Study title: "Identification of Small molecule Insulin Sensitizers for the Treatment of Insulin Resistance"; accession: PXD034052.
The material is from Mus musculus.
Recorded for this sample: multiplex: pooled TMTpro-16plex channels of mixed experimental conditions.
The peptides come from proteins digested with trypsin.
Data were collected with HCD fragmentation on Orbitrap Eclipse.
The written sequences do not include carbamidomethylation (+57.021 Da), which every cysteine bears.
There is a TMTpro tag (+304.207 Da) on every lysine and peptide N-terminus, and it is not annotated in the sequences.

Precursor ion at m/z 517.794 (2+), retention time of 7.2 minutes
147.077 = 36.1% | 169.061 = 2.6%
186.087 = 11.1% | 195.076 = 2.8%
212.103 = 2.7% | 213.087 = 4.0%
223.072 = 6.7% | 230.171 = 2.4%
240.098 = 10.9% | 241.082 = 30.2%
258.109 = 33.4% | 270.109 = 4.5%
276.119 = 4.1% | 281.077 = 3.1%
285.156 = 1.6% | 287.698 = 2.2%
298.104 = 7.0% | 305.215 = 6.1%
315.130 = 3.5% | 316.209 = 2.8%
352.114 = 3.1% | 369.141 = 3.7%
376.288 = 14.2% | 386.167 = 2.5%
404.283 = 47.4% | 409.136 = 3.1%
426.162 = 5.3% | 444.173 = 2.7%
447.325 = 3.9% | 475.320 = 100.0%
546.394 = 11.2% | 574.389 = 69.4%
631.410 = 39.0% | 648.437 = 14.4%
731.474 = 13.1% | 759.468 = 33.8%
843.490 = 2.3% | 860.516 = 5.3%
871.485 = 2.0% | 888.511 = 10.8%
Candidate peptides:
1. VAVGQEQ (almost certain, 99%)
PTMs: only the fixed ones; Explained intensity: 80%; Observed mass: 1033.573 Da
Annotation:
* 147.077 = y1
* 186.087 = int(GQ)
* 258.109 = y2-H2O
* 276.119 = y2
* 285.156 = int(VGQ)
* 305.215 = tag ion
* 315.130 = int(GQE)
* 376.288 = a1
* 386.167 = y3-H2O
* 404.283 = b1
* 444.173 = y4-NH3
* 447.325 = a2
* 475.320 = b2
* 546.394 = a3
* 574.389 = b3
* 631.410 = b4
* 731.474 = a5
* 759.468 = b5
* 860.516 = a6
* 871.485 = b6-NH3
* 888.511 = b6